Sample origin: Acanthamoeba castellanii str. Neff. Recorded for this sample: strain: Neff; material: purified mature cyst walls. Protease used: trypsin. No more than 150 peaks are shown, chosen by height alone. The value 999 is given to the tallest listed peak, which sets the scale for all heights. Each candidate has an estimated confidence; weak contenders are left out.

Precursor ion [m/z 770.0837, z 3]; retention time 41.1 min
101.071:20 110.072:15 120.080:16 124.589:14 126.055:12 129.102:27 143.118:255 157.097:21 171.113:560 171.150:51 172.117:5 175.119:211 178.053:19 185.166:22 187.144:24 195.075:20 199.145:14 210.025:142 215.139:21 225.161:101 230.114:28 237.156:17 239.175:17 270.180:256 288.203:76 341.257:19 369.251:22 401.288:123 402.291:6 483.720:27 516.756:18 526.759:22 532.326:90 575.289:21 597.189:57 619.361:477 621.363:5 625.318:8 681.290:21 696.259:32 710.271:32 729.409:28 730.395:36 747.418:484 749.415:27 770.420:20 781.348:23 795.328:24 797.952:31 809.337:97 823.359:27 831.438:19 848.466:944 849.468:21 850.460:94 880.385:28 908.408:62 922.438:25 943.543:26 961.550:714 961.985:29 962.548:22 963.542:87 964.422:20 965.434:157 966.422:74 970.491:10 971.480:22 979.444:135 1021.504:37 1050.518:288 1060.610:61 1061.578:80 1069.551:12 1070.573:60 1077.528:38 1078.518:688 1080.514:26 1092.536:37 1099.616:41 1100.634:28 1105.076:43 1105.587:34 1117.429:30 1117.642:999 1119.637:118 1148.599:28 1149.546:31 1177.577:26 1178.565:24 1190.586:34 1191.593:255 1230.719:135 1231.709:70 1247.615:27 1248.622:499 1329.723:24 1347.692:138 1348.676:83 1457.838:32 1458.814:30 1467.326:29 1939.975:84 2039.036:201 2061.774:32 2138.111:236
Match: VAVVDDN[Deamidated]HNLIGVLTQSMLLR
Conf.: 80%
Other candidates: VAVVDDNHN[Deamidated]LIGVLTQSMLLR (15%)
The fragments leave the site open.
Protein match: CBS domain containing protein (ACA1_077280, L8GM13)
Position in protein: 143-163
Measured neutral mass: 2307.229 Da
Marked peaks, taking the likeliest candidate:
101.071 immonium Q
110.072 immonium H
129.102 int(GV-28)
143.118 a2
157.097 int(GV)
171.113 b2
171.150 int(VV-28)
172.117 b2+i
175.119 y1
187.144 int(LT-28)
199.145 int(VV)
215.139 int(LT)
230.114 int(TQ)
270.180 b3
288.203 y2
341.257 a4
369.251 b4
401.288 y3
402.291 y3+i
532.326 y4
619.361 y5
729.409 y6-18
730.395 y6-17
747.418 y6
797.952 y14(2+)
831.438 y7-17
848.466 y7
849.468 y7+i
943.543 y8-18
961.550 y8
961.985 y17-17(2+)
962.548 y8+i
965.434 b9
970.491 y17(2+)
1050.518 a10
1060.610 y9
1069.551 y19(2+)
1078.518 b10
1099.616 y10-18
1105.076 y20(2+)
1105.587 y20(2+)+i
1117.642 y10
1191.593 b11
1230.719 y11
1248.622 b12
1347.692 b13
1457.838 y13
1939.975 y17
2039.036 y18
2138.111 y19